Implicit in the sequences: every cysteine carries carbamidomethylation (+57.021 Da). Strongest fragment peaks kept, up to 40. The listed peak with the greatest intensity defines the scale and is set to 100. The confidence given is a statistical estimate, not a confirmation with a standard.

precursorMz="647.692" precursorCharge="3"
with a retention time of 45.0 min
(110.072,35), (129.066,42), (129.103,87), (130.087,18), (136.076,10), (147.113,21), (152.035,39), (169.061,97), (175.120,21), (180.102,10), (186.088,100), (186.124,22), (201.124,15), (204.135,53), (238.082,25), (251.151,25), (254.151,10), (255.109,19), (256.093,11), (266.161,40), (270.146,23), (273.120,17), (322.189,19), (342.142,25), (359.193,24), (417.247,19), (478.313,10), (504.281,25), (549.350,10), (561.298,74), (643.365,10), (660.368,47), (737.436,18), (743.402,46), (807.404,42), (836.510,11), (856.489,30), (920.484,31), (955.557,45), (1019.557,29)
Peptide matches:
- GQSSLALHKVIM(ox)VGSGGVGK | 0.99
Elemental formula: C83H145N25O26S
Calculated monoisotopic mass: 1940.0513 Da
Intensity explained: 82%
Cleavages seen: 11 of 19
Protein: Ras-related protein Ral-B (RALB, P11234)
Neutral mass: 1940.054 Da
Stretches of unproven order: G1-Q2, S4-K9, G16-V18
Ion assignments: 110.072 (immonium H), 129.103 (y1-H2O), 130.087 (y1-NH3), 147.113 (y1), 169.061 (b2-NH3), 186.088 (b2), 186.124 (y2-H2O), 201.124 (internal SL), 204.135 (y2), 251.151 (internal LH), 255.109 (b3-H2O), 256.093 (b3-NH3), 266.161 (internal HK), 273.120 (b3), 322.189 (internal ALH), 342.142 (b4-H2O), 359.193 (internal SSLA), 417.247 (y5), 478.313 (internal LHKV), 504.281 (y6), 561.298 (y7), 660.368 (y8), 743.402 (y9-CH4SO), 807.404 (y9), 856.489 (y10-CH4SO), 920.484 (y10), 955.557 (y11-CH4SO), 1019.557 (y11)

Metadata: The sample under study is from Homo sapiens. The proteins underwent trypsin digestion. Fragmentation was carried out by HCD.